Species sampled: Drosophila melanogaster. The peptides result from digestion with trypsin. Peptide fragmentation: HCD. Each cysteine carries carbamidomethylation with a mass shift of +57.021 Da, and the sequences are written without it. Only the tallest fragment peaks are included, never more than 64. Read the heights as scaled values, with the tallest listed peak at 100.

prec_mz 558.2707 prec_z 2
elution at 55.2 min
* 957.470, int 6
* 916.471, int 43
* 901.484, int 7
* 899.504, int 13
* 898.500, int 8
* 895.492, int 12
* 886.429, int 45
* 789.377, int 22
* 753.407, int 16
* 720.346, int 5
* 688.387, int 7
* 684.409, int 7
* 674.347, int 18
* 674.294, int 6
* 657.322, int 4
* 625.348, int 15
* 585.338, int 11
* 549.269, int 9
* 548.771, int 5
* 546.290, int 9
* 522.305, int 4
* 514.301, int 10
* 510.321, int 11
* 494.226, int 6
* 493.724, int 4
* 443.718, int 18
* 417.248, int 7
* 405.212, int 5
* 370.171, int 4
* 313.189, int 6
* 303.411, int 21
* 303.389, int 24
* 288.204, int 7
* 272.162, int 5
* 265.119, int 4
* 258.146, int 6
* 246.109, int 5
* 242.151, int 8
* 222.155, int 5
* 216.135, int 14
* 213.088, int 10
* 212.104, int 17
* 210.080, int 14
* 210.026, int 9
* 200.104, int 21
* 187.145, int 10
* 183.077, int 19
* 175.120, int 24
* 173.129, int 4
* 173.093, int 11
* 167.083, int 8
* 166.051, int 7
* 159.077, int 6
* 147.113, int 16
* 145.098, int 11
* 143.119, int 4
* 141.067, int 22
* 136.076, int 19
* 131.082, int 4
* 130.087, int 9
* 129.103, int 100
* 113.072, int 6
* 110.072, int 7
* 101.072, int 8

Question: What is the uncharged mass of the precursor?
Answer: Subtract 1.00728 from the m/z and multiply the result by 2: 1114.527 Da.

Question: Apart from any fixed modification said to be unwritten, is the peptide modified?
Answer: No, nothing to report.

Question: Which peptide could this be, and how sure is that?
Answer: GTAPDQELER
Chance of being right: 99%

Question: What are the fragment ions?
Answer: 101.07 imm Q; 131.08 a2; 141.07 b2-H2O; 159.08 b2; 175.12 y1; 212.10 b3-H2O; 417.25 y3; 443.72 y7^2+; 546.29 y4; 549.27 p-H2O^2+; 657.32 y5-NH3; 674.35 y5; 789.38 y6; 886.43 y7; 957.47 y8

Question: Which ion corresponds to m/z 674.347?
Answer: You are looking at y5 at m/z 674.347, which corresponds to the last 5 residues (QELER), charge 1+.